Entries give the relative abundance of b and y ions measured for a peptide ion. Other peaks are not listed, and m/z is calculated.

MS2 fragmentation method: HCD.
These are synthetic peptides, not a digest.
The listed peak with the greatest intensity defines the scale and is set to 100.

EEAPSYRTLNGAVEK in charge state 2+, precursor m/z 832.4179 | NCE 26
[703.375, 100.0] y13++;
[147.113, 59.0] y1+;
[667.857, 59.0] y12++;
[276.155, 47.0] y2+;
[330.130, 36.0] b3+;
[1289.612, 30.0] b12+;
[503.282, 28.0] y5+;
[259.092, 26.0] b2+;
[1388.680, 24.0] b13+;
[375.224, 20.0] y3+;
[645.310, 13.0] b12++;
[1517.723, 13.0] b14+;
[694.844, 10.0] b13++;
[767.897, 10.0] y14++;
[1047.510, 10.0] b9+

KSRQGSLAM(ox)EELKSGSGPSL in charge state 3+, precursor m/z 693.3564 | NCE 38
[316.187, 100.0] y3+;
[828.469, 93.4] b8+;
[414.738, 78.7] b8++;
[132.102, 67.2] y1+;
[617.298, 67.2] b11++;
[732.389, 65.6] y8+;
[757.432, 63.9] b7+;
[845.473, 52.5] y9+;
[219.134, 34.4] y2+;
[644.347, 34.4] b6+;
[881.941, 34.4] b17++;
[488.256, 29.5] b9++;
[552.777, 29.5] b10++;
[379.219, 27.9] b7++;
[974.515, 24.6] y10+;
[1103.558, 23.0] y11+;
[322.677, 21.3] b6++;
[372.235, 21.3] b3+;
[373.208, 21.3] y4+;
[604.294, 21.3] y7+;
[1233.589, 21.3] b11+;
[1104.547, 19.7] b10+;
[517.262, 18.0] y6+;
[673.840, 18.0] b12++;
[975.504, 18.0] b9+;
[500.294, 14.8] b4+;
[1346.673, 11.5] b12+;
[557.315, 9.8] b5+;
[460.240, 8.2] y5+;
[737.888, 8.2] b13++;
[761.377, 8.2] y15++

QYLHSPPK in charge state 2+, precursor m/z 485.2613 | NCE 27
[341.218, 100.0] y3+;
[428.250, 70.0] y4+;
[678.393, 53.0] y6+;
[244.166, 35.0] y2+;
[565.309, 29.0] y5+;
[283.158, 21.0] y5++;
[292.129, 18.0] b2+;
[147.113, 14.0] y1+;
[841.457, 14.0] y7+;
[405.213, 11.0] b3+;
[629.304, 11.0] b5+;
[421.232, 10.0] y7++;
[339.700, 8.0] y6++;
[542.272, 6.0] b4+;
[726.357, 6.0] b6+;
[823.410, 5.0] b7+;
[363.682, 3.0] b6++

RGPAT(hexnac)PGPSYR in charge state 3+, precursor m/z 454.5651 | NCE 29
[676.341, 100.0] y6+;
[338.674, 95.0] y6++;
[579.289, 79.0] y5+;
[522.267, 55.0] y4+;
[382.220, 54.0] b4+;
[175.119, 53.0] y1+;
[261.637, 20.0] y4++;
[214.130, 16.0] b2+;
[338.182, 8.0] y2+;
[425.214, 8.0] y3+;
[311.183, 3.0] b3+

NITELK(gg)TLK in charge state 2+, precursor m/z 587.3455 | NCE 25
[946.557, 100.0] y7+;
[228.134, 29.0] b2+;
[845.509, 16.0] y6+;
[716.466, 10.0] y5+;
[473.782, 9.0] y7++;
[530.324, 8.0] y8++;
[603.382, 8.0] y4+;
[329.182, 5.0] b3+;
[361.245, 5.0] y3+;
[147.113, 4.0] y1+;
[458.225, 3.0] b4+;
[260.197, 2.0] y2+;
[571.309, 2.0] b5+;
[813.446, 2.0] b6+;
[1027.578, 2.0] b8+

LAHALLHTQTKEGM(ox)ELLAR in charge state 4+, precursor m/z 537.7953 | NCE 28
[655.351, 100.0] y17+++;
[609.665, 90.0] y16+++;
[696.861, 60.0] y12++;
[322.187, 40.0] b3+;
[679.030, 30.0] y18+++;
[175.119, 20.0] y1+;
[185.128, 20.0] b2+;
[359.240, 20.0] y3+;
[378.729, 20.0] b7++;
[472.324, 20.0] y4+;
[510.596, 20.0] y13+++;
[582.308, 20.0] y10++;
[585.986, 20.0] y15+++;
[601.367, 20.0] y5+;
[619.393, 20.0] b6+;
[646.337, 20.0] y11++;
[506.309, 10.0] b5+;
[765.391, 10.0] y13++

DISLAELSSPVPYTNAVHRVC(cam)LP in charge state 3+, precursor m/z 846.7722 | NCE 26
[898.959, 100.0] y16++;
[855.443, 50.0] y15++;
[955.501, 50.0] y17++;
[1020.023, 50.0] y18++;
[1055.541, 45.5] y19++;
[713.867, 36.4] y12++;
[811.927, 31.8] y14++;
[316.150, 22.7] b3+;
[500.271, 22.7] b5+;
[629.314, 22.7] b6+;
[742.398, 18.2] b7+;
[116.071, 9.1] y1+;
[229.118, 9.1] b2+;
[429.234, 9.1] b4+;
[1112.083, 9.1] y20++;
[1155.581, 9.1] b21++

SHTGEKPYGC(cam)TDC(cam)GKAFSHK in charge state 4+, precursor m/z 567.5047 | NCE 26
[681.640, 100.0] y18+++;
[225.098, 65.7] b2+;
[647.958, 22.9] y17+++;
[467.732, 20.0] y8++;
[543.238, 20.0] y14+++;
[559.240, 17.1] b10++;
[667.278, 17.1] b12++;
[707.635, 17.1] b19+++;
[814.353, 17.1] y14++;
[147.113, 11.4] y1+;
[326.146, 11.4] b3+;
[684.295, 11.4] y12++;
[512.210, 8.6] b5+;
[589.309, 8.6] y5+;
[765.827, 8.6] y13++;
[640.305, 5.7] b6+;
[948.904, 5.7] b17++;
[450.714, 2.9] b8++;
[518.272, 2.9] y4+;
[575.769, 2.9] y10++

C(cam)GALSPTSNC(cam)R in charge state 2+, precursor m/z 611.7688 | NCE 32
[289.096, 100.0] b3+;
[734.325, 100.0] y6+;
[821.357, 85.0] y7+;
[934.441, 36.0] y8+;
[218.059, 26.0] b2+;
[1005.478, 12.0] y9+;
[402.181, 8.0] b4+;
[367.666, 7.0] y6++;
[536.225, 6.0] y4+;
[637.272, 6.0] y5+;
[1062.500, 6.0] y10+;
[175.119, 5.0] y1+;
[489.213, 4.0] b5+;
[449.193, 3.0] y3+;
[335.150, 2.0] y2+

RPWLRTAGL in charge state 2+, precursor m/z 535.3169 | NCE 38
[913.525, 100.0] y8+;
[816.473, 38.0] y7+;
[189.123, 33.0] y2+;
[469.770, 28.0] b8++;
[132.102, 27.0] y1+;
[630.393, 21.0] y6+;
[553.325, 19.0] b4+;
[355.216, 17.0] b5++;
[457.266, 17.0] y8++;
[440.240, 13.0] b3+;
[254.161, 12.0] b2+;
[517.309, 10.0] y5+;
[405.740, 5.0] b6++;
[441.259, 5.0] b7++;
[260.160, 4.0] y3+;
[361.208, 4.0] y4+